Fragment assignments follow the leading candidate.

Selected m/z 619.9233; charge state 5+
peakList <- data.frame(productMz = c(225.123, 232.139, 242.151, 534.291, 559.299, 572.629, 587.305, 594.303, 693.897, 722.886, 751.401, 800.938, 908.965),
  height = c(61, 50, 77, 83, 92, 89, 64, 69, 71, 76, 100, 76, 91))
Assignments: y2 +GR (232.139), y12^2+ (693.897), y13^2+ +D (751.401), y14^2+ +V (800.938), y14^3+ (534.291), y15^3+ +D (572.629), y16^2+ +T (908.965), b2 +LQ (242.151), b2-NH3 (225.123)
Ranking: {"LQVEHTVTEEITDVDLVHAQIH(+57.02)VAEGR": "very low", "LQVEHTVTEEITDVDLVH(+57.02)AQIHVAEGR": "very low", "LQVEHTVTEEITDVD(+57.02)LVHAQIHVAEGR": "very low", "LQVEHTVTEEITDVDLVHAQIHVAE(+57.02)GR": "very low"}
The doubt is over which residue is modified.
Measured neutral mass: 3094.580 Da

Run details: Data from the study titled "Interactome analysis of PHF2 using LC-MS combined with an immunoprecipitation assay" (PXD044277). The origin of the sample is Homo sapiens. Digested with trypsin. Instrument: Q Exactive (fragmentation by HCD).